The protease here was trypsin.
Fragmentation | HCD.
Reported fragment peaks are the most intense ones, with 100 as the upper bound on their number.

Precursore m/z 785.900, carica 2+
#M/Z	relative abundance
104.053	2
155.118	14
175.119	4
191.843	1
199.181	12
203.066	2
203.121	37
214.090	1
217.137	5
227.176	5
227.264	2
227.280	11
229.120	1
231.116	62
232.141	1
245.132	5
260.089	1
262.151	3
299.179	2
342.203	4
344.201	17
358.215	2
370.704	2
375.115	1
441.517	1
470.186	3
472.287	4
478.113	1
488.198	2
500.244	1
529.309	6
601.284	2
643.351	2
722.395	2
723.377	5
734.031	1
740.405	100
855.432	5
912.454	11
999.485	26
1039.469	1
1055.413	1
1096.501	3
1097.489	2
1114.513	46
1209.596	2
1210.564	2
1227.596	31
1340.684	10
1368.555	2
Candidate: VMILDSGDPNGPLSR (prob. 0.99)
PTMs: none
Matched intensity: 90%
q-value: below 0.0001
Neutral mass: 1569.785 Da
Residues whose order the peaks leave open: V1-M2, P12-L13
Matched peaks: y1+ +R at 175.119, y2+ +S at 262.151, y4+ +PL at 472.287, y5+ +G at 529.309, y6+ +N at 643.351, y7+ +P at 740.405, y7++ at 370.704, y8+ +D at 855.432, y9+ +G at 912.454, y10+ +S at 999.485, y10++ at 500.244, y11+ +D at 1114.513, y12+ +L at 1227.596, y13+ +I at 1340.684, b2+ +VM at 231.116, b3+ +I at 344.201, y7-H2O+ at 722.395, y7-NH3+ at 723.377, y11-H2O+ at 1096.501, y11-NH3+ at 1097.489, y12-H2O+ at 1209.596, y12-NH3+ at 1210.564, a2+ at 203.121, internal IL-CO at 199.181, internal DS at 203.066, internal MI-CO at 217.137, internal IL at 227.176, internal LD at 229.120, internal MI at 245.132, internal DSG at 260.089, internal ILD at 342.203, internal MIL at 358.215, internal DSGD at 375.115, Imm-M at 104.053